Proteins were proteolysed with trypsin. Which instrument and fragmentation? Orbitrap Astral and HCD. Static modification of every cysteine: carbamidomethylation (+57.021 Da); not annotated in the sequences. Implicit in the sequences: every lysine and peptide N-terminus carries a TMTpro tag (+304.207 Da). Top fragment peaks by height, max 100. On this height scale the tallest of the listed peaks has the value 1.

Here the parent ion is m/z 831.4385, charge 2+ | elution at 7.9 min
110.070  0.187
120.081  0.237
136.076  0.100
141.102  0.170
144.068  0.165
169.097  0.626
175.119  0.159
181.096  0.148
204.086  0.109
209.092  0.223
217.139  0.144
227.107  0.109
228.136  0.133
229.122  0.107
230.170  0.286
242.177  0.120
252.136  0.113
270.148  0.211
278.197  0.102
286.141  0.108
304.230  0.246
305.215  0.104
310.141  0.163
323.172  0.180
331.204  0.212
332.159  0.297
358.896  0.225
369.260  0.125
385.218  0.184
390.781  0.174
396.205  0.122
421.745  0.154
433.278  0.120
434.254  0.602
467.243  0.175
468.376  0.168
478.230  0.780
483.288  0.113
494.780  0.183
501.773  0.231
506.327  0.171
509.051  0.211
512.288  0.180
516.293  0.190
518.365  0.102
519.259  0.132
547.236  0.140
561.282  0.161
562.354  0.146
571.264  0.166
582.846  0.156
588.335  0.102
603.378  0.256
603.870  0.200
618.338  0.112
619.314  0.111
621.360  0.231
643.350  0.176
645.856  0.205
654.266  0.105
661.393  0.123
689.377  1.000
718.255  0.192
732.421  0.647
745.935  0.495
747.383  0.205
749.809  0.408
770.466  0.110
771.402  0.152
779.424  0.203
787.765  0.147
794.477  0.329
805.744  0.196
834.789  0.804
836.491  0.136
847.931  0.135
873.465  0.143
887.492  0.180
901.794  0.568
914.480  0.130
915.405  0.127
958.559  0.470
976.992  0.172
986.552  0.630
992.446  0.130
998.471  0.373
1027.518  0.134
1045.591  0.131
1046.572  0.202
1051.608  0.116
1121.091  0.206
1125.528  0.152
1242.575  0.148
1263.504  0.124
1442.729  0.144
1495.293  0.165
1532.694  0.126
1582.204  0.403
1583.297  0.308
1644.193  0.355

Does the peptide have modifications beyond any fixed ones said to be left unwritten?
None to report.

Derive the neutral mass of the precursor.
1660.862 Da, obtained as 2 × (m/z − 1.00728).

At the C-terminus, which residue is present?
That is glutamine (Q).

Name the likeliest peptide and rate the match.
{"EPSAPSIPTPAYQ": "firm, 99%"}

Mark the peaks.
136.08 immonium Y; 305.22 intact tag; 310.14 y2; 434.25 b1; 478.23 y4; 618.34 b3; 689.38 b4; 771.40 y7-H2O; 873.47 b6; 958.56 a7; 986.55 b7; 1027.52 y10-NH3

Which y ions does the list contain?
y2 and y4.

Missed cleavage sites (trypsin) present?
Missed cleavages: none.

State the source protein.
Programmed cell death 6-interacting protein (PDCD6IP, Q8WUM4), residues 716 to 728.